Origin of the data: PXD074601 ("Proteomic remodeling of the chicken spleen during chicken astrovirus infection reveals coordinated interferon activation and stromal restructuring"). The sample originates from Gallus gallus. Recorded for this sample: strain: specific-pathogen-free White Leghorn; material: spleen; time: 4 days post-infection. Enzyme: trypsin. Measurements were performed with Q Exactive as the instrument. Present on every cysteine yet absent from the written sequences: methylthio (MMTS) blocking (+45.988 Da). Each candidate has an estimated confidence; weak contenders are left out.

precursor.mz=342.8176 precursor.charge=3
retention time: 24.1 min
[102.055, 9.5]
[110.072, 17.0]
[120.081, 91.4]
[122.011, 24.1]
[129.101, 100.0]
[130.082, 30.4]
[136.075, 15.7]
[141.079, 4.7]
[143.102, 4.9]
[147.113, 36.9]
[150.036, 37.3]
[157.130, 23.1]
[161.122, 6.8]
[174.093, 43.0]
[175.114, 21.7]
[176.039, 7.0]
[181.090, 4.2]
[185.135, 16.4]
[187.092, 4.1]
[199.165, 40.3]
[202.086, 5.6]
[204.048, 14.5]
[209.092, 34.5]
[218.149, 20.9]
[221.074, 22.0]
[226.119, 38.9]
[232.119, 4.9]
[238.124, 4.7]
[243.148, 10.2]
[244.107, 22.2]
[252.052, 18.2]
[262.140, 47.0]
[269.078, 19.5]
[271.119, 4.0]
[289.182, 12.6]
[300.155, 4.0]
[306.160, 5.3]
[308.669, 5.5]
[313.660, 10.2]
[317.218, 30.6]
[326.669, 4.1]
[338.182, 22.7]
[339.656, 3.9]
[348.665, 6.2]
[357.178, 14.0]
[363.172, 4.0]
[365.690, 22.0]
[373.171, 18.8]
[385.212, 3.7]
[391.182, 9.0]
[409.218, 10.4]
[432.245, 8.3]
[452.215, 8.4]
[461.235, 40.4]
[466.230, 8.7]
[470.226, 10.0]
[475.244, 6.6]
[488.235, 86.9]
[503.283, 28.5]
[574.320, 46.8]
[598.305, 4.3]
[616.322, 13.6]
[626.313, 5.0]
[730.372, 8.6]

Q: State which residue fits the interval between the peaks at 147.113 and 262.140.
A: A gap of 115.027 fits aspartate (D), residue mass 115.027.

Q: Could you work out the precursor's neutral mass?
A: 1025.431 Da, found by subtracting 1.00728 from the m/z and multiplying the difference by 3.

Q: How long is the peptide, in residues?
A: 8 residues long.

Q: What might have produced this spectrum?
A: CFNKPEDK - 0.99

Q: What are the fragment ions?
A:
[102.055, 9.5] imm E
[110.072, 17.0] none
[120.081, 91.4] imm F
[122.011, 24.1] a1
[129.101, 100.0] y1-H2O
[130.082, 30.4] none
[136.075, 15.7] none
[141.079, 4.7] none
[143.102, 4.9] none
[147.113, 36.9] y1
[150.036, 37.3] none
[157.130, 23.1] none
[161.122, 6.8] none
[174.093, 43.0] none
[175.114, 21.7] none
[176.039, 7.0] none
[181.090, 4.2] none
[185.135, 16.4] none
[187.092, 4.1] y3-H2O++
[199.165, 40.3] none
[202.086, 5.6] none
[204.048, 14.5] none
[209.092, 34.5] none
[218.149, 20.9] none
[221.074, 22.0] none
[226.119, 38.9] none
[232.119, 4.9] none
[238.124, 4.7] none
[243.148, 10.2] none
[244.107, 22.2] none
[252.052, 18.2] none
[262.140, 47.0] y2
[269.078, 19.5] a2
[271.119, 4.0] none
[289.182, 12.6] none
[300.155, 4.0] y5-NH3++
[306.160, 5.3] none
[308.669, 5.5] y5++
[313.660, 10.2] none
[317.218, 30.6] none
[326.669, 4.1] none
[338.182, 22.7] none
[339.656, 3.9] none
[348.665, 6.2] none
[357.178, 14.0] y6-NH3++
[363.172, 4.0] none
[365.690, 22.0] y6++
[373.171, 18.8] y3-H2O
[385.212, 3.7] none
[391.182, 9.0] y3
[409.218, 10.4] none
[432.245, 8.3] none
[452.215, 8.4] none
[461.235, 40.4] none
[466.230, 8.7] none
[470.226, 10.0] y4-H2O
[475.244, 6.6] none
[488.235, 86.9] y4
[503.283, 28.5] none
[574.320, 46.8] none
[598.305, 4.3] none
[616.322, 13.6] none
[626.313, 5.0] none
[730.372, 8.6] y6

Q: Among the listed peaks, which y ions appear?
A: y1, y2, y3, y4, y5 and y6.

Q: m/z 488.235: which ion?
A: You are looking at y4 at m/z 488.235, which corresponds to the last 4 residues (PEDK), charge 1+.

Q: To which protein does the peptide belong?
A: Ubiquitin-ribosomal protein eS31 fusion protein (RPS27A, P79781), residues 149 to 156.